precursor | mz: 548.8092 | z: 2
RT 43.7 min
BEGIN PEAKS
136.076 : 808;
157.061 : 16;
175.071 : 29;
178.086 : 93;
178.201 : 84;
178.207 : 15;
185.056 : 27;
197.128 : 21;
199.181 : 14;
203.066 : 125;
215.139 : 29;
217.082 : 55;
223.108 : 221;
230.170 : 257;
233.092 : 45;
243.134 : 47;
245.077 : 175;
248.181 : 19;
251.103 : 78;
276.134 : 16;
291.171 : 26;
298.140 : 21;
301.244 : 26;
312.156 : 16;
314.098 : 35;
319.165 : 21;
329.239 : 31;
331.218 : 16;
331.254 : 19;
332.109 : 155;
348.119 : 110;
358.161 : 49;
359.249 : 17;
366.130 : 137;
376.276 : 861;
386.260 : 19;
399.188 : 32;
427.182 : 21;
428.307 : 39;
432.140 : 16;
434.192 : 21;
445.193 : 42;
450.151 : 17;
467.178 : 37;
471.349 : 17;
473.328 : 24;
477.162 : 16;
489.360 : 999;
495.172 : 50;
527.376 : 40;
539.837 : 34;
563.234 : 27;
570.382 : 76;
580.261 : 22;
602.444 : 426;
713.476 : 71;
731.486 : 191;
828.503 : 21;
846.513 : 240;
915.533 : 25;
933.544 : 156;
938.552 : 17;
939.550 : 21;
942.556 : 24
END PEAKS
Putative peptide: (ac)-DSLSYLK(tmt) (0.65)
Peak assignments: [(376.276, "y1"), (489.360, "y2"), (245.077, "b2"), (358.161, "b3"), (445.193, "b4"), (359.249, "y1-NH3"), (471.349, "y2-H2O"), (427.182, "b4-H2O"), (217.082, "a2"), (223.108, "SY-CO internal"), (233.092, "SY-H2O internal"), (251.103, "SY internal"), (136.076, "imm Y"), (230.170, "cleaved tag")]

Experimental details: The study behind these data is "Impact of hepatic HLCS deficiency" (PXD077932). The origin of the sample is Mus musculus. Conditions of this sample: run type: fraction series; material: liver; genotype: Hlcs floxed; time: 24 h fasted; tmt mix: eGFP-injected control and iCre-injected Hlcs liver knockout; fraction: 11. The protein sample was treated with trypsin for digestion. Fragment spectra were generated by HCD and measured on Orbitrap Fusion Lumos.